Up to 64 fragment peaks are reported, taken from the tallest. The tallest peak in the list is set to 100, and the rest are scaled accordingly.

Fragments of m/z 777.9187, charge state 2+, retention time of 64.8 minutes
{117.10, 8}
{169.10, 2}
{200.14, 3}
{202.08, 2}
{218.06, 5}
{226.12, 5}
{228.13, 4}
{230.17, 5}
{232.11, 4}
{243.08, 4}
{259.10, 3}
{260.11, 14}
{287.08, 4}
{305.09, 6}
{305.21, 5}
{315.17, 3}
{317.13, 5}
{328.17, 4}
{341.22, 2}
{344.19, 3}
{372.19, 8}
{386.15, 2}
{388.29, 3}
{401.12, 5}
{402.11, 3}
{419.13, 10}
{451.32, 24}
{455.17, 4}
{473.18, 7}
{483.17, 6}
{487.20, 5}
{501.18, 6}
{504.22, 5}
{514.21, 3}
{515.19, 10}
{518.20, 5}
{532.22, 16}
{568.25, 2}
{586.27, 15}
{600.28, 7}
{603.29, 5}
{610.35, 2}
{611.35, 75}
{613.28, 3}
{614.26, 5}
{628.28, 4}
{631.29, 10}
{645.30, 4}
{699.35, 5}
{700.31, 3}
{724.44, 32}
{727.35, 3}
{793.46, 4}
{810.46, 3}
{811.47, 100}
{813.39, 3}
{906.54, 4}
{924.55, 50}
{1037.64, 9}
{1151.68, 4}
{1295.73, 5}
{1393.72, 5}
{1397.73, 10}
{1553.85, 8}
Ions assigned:
m/z 451.32: y1 +K[+304.2071]
m/z 611.35: y2 +C[+57.0215]
m/z 724.44: y3 +I
m/z 811.47: y4 +S
m/z 924.55: y5 +L
m/z 1037.64: y6 +L
m/z 1151.68: y7 +N
m/z 1295.73: y9 +GS
m/z 260.11: b2 +VC[+57.0215]
m/z 317.13: b3 +G
m/z 518.20: b5 +SN
m/z 631.29: b6 +L
m/z 793.46: y4-H2O
m/z 906.54: y5-H2O
m/z 386.15: b4-H2O
m/z 501.18: b5-NH3
m/z 613.28: b6-H2O
m/z 614.26: b6-NH3
m/z 727.35: b7-NH3
m/z 813.39: b8-H2O
m/z 232.11: a2
m/z 603.29: a6
m/z 200.14: int(NL-CO)
m/z 202.08: int(SN)
m/z 218.06: int(C[+57.0215]G)
m/z 228.13: int(NL)
m/z 259.10: int(GSN)
m/z 287.08: int(C[+57.0215]GS-H2O)
m/z 305.09: int(C[+57.0215]GS)
m/z 315.17: int(SNL)
m/z 341.22: int(NLL)
m/z 372.19: int(GSNL)
m/z 419.13: int(C[+57.0215]GSN)
m/z 305.21: cleaved tag
Proposed sequence: VC[+57.0215]GSNLLSIC[+57.0215]K[+304.2071] - 99%
Precursor error: -0.1 ppm
Share of listed intensity explained: 72%
Order not shown by the fragments: V1-C2

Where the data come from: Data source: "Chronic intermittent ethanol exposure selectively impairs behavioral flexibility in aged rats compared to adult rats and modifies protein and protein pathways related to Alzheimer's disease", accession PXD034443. Organism(s): Rattus norvegicus. Experimental condition: material: hippocampus; time: young adult (8 weeks old at start); tmt mix: ethanol gavage and water gavage rats; fraction: 11. The protein sample was treated with trypsin for digestion. Analysis was carried out on Q Exactive HF.